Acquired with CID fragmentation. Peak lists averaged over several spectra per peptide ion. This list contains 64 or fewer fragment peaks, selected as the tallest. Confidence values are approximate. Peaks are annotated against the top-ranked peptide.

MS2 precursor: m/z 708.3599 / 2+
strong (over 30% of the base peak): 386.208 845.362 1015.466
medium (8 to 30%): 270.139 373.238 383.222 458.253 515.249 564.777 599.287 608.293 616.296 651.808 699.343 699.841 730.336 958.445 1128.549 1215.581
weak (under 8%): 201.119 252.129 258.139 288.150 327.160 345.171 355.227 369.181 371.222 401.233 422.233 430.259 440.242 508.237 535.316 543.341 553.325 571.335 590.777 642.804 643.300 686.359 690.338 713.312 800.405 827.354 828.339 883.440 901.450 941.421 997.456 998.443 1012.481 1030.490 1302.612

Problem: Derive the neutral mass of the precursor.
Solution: 1414.705 Da [(m/z − 1.00728) × 2].

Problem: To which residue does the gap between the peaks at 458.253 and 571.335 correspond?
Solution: The gap is 113.082, which matches leucine or isoleucine (L/I), residue mass 113.084.

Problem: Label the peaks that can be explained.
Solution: 1015.466: y9, 845.362: y7, 386.208: y3, 730.336: y6, 958.445: y8, 270.139: b3-H2O, 616.296: y5, 608.293: y11 2+, 515.249: y4, 564.777: y10 2+, 699.841: p-NH3 2+, 1128.549: y10, 1215.581: y11, 699.343: p-H2O 2+, 383.222: b4-H2O, 373.238: a4, 651.808: y12 2+, 458.253: b5, 288.150: b3, 440.242: b5-H2O, 686.359: b7, 998.443: y9-NH3, 1302.612: y12, 543.341: a6, 1030.490: b10, 553.325: b6-H2O, 571.335: b6, 401.233: b4, 828.339: y7-NH3, 345.171: internal-SSIG, 430.259: a5, 508.237: y9 2+, 901.450: b9, 997.456: y9-H2O, 1012.481: b10-H2O, 643.300: y12-NH3 2+, 369.181: y3-NH3, 713.312: y6-NH3, 371.222: internal-SIGL, 642.804: y12-H2O 2+, 201.119: b2, 258.139: internal-SIG, 800.405: b8, 827.354: y7-H2O, 941.421: y8-NH3, 883.440: b9-H2O

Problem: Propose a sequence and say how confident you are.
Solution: LSSIGLDNTEPNR
Match confidence: 0.99

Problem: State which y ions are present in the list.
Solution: y3, y4, y5, y6, y7, y8, y9, y10, y11 and y12.

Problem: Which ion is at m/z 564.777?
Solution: That's y10 2+ at m/z 564.777, in other words the last 10 residues (IGLDNTEPNR), charge 2+.